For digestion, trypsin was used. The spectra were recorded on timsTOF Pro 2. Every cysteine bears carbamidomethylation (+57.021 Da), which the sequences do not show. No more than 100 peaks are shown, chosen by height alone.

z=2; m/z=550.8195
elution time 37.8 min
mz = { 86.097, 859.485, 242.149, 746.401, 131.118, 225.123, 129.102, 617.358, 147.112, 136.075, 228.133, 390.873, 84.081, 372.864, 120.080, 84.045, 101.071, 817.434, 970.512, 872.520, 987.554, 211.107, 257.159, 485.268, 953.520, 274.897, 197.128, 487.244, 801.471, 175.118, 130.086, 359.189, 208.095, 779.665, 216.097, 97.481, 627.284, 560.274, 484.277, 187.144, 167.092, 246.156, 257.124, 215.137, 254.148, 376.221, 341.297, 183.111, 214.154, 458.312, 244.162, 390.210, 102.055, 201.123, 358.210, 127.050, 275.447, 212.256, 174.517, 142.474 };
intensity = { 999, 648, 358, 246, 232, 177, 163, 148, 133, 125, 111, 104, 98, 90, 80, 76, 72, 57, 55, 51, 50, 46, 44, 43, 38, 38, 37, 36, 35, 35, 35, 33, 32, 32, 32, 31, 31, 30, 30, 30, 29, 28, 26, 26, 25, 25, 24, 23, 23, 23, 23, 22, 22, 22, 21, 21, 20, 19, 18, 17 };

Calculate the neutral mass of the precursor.
1099.624 Da [(m/z − 1.00728) × 2].

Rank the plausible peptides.
LQIELQQTK
Confidence: 0.99

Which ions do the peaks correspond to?
147.112 is y1, 376.221 is y3, 617.358 is y5, 746.401 is y6, 859.485 is y7, 987.554 is y8, 242.149 is b2, 484.277 is b4, 129.102 is y1-H2O, 130.086 is y1-NH3, 358.210 is y3-H2O, 359.189 is y3-NH3, 487.244 is y4-NH3, 970.512 is y8-NH3, 485.268 is y8-H2O^2, 225.123 is b2-NH3, 214.154 is a2, 257.124 is int(QQ), 84.045 is E-H2O immonium, 84.081 is K-NH3 immonium, 86.097 is L/I immonium, 101.071 is Q immonium, 102.055 is E immonium

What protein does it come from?
B box-type domain-containing protein (GSPATT00025555001, A0EC02), residues 190 to 198.

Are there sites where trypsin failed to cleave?
Zero.

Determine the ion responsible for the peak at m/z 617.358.
Ion: y5. m/z: 617.358. Corresponds to the last 5 residues (LQQTK), charge 1+.